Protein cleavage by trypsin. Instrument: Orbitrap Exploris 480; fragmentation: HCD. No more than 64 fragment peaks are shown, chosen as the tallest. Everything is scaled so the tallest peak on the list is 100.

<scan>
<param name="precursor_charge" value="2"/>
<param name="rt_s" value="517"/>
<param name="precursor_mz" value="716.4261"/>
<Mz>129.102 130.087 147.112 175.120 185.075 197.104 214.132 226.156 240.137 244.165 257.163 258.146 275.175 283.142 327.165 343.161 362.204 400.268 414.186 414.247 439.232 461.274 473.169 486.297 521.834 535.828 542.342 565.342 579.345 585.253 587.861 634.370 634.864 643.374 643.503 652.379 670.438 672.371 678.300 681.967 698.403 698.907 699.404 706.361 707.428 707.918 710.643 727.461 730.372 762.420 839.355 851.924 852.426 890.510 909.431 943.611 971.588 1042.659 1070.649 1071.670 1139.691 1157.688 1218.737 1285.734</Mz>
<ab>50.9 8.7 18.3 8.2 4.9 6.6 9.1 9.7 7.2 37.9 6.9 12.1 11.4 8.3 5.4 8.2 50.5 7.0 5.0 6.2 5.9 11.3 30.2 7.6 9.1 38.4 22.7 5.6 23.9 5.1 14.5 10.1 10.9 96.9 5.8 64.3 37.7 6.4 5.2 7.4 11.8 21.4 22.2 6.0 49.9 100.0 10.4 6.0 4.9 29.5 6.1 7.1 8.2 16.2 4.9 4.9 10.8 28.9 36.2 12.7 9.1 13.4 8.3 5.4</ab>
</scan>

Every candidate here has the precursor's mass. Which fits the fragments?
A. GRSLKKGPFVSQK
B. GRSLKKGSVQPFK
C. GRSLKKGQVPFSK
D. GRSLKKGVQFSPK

A, sequence GRSLKKGPFVSQK. Matched b and y ions stand at 20 for A, 11 for B, 11 for C and 12 for D.

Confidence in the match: 0.99
Assignments: 707.918 is p-NH3++, 643.374 is b12++, 129.102 is y1-H2O+, 362.204 is y3+, 707.428 is p-H2O++, 535.828 is b10++, 670.438 is b6+, 1070.649 is b10+, 762.420 is y7+, 1042.659 is a10+, 579.345 is b11++, 542.342 is b5+, 147.112 is y1+, 890.510 is y8+, 1157.688 is b11+, 258.146 is y2-NH3+, 275.175 is y2+, 461.274 is y4+, 634.864 is b12-NH3++, 971.588 is b9+, 634.370 is b12-H2O++, 214.132 is b2+, 130.087 is y1-NH3+, 1218.737 is y11+, 486.297 is b9++, 257.163 is y2-H2O+, 197.104 is b2-NH3+, 414.247 is b4+, 727.461 is b7+, 1285.734 is b12+